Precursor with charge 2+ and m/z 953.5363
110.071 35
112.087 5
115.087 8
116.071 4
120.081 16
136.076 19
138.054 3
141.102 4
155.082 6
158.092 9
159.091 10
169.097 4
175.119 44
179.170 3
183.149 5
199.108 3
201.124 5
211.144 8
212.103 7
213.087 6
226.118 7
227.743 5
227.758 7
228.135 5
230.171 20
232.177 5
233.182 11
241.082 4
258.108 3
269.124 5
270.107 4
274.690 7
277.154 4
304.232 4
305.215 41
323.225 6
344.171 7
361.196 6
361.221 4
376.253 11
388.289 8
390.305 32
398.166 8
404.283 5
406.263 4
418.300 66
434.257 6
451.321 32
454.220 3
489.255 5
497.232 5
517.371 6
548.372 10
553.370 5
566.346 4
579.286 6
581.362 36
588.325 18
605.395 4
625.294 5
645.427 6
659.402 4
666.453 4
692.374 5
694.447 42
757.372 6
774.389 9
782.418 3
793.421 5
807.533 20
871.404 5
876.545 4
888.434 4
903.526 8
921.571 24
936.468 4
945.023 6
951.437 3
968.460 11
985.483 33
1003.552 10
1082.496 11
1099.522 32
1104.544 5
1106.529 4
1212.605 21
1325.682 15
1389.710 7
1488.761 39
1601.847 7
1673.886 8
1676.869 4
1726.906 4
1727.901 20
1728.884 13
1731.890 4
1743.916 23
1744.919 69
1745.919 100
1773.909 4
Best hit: [TMTpro]-LYLINPNGEVQWR - 90%
Modifications: a TMTpro tag on the N-terminus | Share of listed intensity explained: 50% | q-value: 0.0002 | Source protein: E3 ubiquitin-protein ligase TRIM56 (TRIM56, Q9BRZ2) | Residues: 570-582 | Precursor neutral mass: 1905.058 Da | Order not shown by the fragments: G8-E9
Peak assignments: Imm-R-NH3 (112.09), Imm-Y (136.08), y_1-NH3 (158.09), Imm-W (159.09), y_1 (175.12), int(NP) (212.10), int(IN) (228.14), int(PNG) (269.12), int(YL) (277.15), tag ion (305.22), y_2-NH3 (344.17), y_2 (361.20), a_1 (390.31), int(PNGE) (398.17), b_1 (418.30), y_3 (489.26), int(PNGEV) (497.23), a_2 (553.37), b_2 (581.36), y_4 (588.33), int(PNGEVQ) (625.29), a_3 (666.45), b_3 (694.45), y_6-NH3 (757.37), y_6 (774.39), b_4 (807.53), y_7-NH3 (871.40), y_7 (888.43), b_5 (921.57), precursor-NH3++ (945.02), y_8-NH3 (968.46), y_8 (985.48), y_9-NH3 (1082.50), y_9 (1099.52), y_10 (1212.61), y_11 (1325.68), y_12 (1488.76)

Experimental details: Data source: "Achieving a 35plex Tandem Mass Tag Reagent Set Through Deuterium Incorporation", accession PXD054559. Sample species: Homo sapiens. The proteins underwent trypsin digestion. Which fragmentation method? HCD.